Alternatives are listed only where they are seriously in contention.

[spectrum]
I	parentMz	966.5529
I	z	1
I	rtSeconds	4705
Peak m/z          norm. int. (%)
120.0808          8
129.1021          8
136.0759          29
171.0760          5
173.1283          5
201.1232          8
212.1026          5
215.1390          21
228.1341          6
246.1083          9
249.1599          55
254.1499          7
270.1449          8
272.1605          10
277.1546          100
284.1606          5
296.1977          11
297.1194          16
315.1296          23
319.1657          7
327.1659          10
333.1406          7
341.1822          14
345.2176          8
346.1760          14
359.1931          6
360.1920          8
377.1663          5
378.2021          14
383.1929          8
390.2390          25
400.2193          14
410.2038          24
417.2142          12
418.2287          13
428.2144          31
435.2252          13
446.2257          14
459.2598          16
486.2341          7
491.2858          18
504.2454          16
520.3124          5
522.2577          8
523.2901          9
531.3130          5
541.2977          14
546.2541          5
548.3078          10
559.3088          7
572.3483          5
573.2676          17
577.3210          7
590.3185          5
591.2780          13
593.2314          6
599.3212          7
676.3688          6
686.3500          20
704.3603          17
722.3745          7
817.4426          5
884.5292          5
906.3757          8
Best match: IYITGSSII
Assignment confidence: 0.95
Modified residues: none
Elemental formula: C45H75N9O14
Backbone bonds with an ion: 5 of 8
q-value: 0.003
Source protein: V-type proton ATPase 21 kDa proteolipid subunit c'' (ATP6V0B, Q99437)
Residues: 69-77
Precursor neutral mass: 965.546 Da
Order not fixed by the main ion series: I1-Y2
Fragment matches: 277.1546 = b2; 249.1599 = a2; 136.0759 = immonium Y; 390.2390 = b3; 491.2858 = b4; 704.3603 = b7-H2O; 378.2021 = int. YIT; 435.2252 = int. YITG; 548.3078 = b5; 272.1605 = int. ITG; 246.1083 = int. TGS; 360.1920 = int. YIT-H2O; 559.3088 = y6-H2O; 254.1499 = int. ITG-H2O; 577.3210 = y6; 333.1406 = int. TGSS; 722.3745 = b7; 359.1931 = int. ITGS; 817.4426 = b8-H2O; 520.3124 = a5

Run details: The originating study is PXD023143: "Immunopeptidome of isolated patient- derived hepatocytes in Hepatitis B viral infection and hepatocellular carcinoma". Source species: Homo sapiens. Sample conditions: extract: HLA-I bound peptides (immunoprecipitation). Prep note: protease digestion skipped. Spectra were recorded on Orbitrap Fusion Lumos using HCD fragmentation.